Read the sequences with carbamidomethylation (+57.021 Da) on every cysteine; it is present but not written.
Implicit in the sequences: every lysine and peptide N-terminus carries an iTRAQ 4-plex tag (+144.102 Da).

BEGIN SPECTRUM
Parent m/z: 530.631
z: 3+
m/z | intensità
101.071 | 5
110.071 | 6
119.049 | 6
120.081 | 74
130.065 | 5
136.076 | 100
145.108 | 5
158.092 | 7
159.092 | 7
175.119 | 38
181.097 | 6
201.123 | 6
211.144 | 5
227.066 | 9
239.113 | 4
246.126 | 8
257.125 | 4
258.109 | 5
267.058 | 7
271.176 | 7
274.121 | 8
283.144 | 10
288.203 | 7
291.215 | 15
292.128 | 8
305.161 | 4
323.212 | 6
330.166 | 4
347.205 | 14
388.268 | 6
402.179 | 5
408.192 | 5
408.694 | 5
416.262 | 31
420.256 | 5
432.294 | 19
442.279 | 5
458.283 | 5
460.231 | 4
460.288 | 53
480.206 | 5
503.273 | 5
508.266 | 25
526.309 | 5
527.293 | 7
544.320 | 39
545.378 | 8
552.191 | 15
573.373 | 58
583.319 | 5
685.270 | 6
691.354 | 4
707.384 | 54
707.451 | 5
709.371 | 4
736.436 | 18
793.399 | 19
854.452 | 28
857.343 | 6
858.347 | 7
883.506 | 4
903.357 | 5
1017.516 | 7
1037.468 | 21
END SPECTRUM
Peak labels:
* 101.071 = immonium Q
* 120.081 = immonium F
* 136.076 = immonium Y
* 145.108 = cleaved tag
* 158.092 = y1-NH3
* 175.119 = y1
* 257.125 = internal QQ
* 271.176 = y2-NH3
* 288.203 = y2
* 292.128 = internal YQ
* 347.205 = b2
* 416.262 = y3
* 432.294 = a3
* 442.279 = b3-H2O
* 460.288 = b3
* 526.309 = y4-H2O
* 527.293 = y4-NH3
* 544.320 = y4
* 545.378 = a4
* 573.373 = b4
* 707.384 = y5
* 736.436 = b5
* 854.452 = y6
* 883.506 = b6
* 1017.516 = y7
Interpretation: TTLLYFYQQLR
ID confidence: 99%
PTMs: only the fixed ones | Elemental formula: C73[13C]3H116N17[15N]O19 | Monoisotopic mass: 1588.8735 Da | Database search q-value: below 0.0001 | Taxon: Mus musculus

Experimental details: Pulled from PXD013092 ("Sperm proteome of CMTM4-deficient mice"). The sample was taken from Mus musculus. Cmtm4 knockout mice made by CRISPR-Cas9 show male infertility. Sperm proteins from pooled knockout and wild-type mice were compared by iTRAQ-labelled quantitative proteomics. Conditions of this sample: material: sperm; itraq mix: Cmtm4 knockout and wild type. Proteolytic enzyme: trypsin. Instrument of acquisition: Q Exactive.